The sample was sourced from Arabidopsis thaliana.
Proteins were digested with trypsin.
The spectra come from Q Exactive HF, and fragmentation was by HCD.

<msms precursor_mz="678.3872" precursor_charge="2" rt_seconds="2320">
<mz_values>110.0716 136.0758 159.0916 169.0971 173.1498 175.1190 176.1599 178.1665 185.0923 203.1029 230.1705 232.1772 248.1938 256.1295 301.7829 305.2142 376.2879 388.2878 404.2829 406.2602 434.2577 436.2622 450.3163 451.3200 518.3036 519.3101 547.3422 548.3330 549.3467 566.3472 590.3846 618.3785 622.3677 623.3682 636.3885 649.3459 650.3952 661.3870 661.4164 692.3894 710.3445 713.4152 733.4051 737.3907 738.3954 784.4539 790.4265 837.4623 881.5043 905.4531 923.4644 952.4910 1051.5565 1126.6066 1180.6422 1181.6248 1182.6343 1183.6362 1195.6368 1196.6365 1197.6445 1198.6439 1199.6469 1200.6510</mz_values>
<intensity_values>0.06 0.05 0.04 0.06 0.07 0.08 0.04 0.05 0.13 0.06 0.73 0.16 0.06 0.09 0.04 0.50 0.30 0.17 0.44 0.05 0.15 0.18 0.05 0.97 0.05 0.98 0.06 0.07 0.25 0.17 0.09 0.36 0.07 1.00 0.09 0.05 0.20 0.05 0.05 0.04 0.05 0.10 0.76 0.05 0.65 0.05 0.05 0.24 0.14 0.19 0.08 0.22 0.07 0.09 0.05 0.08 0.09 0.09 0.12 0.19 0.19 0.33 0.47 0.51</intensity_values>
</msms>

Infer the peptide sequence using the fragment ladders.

Taking the precursor at m/z 678.3872 with its charge of 2+, we get a neutral mass of 1354.760 Da.

The y series is read from the C-terminus and starts from water plus a proton (19.018):
y1 451.3200: +432.3022 = K(+304.21)
y2 566.3472: +115.0272 = D
y3 623.3682: +57.0210 = G
y4 738.3954: +115.0272 = a gap consistent with D
y5 837.4623: +99.0669 = V
y6 952.4910: +115.0287 = D
Delta mass, final y ion to intact peptide (MH+): 403.28 = V with the terminal +304.21

b ladder as read from the N-terminus, with a proton (1.007) as the base:
b1 404.2829: +403.2756 = V with the terminal +304.21
b2 519.3101: +115.0272 = D
b3 618.3785: +99.0684 = V
b4 733.4051: +115.0266 = a gap consistent with D
b5 790.4265: +57.0214 = G
b6 905.4531: +115.0266 = D
From: last b ion; to: whole peptide (MH+ - H2O); difference: 432.30 = K(+304.21)

That gives [TMTpro]-VDV<gap 115.0266>GDK[TMTpro]; these steps do not settle the rest.

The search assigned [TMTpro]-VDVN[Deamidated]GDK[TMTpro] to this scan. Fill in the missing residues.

N[Deamidated] accounts for the 115.0266 gap (calc. 115.027).
Whole peptide: calculated 1354.759 Da, measured 1354.760.

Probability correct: 99%
Peak annotations:
mz,ion
623.3682,y3
519.3101,b2
451.3200,y1
733.4051,b4
738.3954,y4
305.2142,intact tag
404.2829,b1
618.3785,b3
376.2879,a1
837.4623,y5
952.4910,y6
905.4531,b6
566.3472,y2
590.3846,a3
548.3330,y2-H2O
790.4265,b5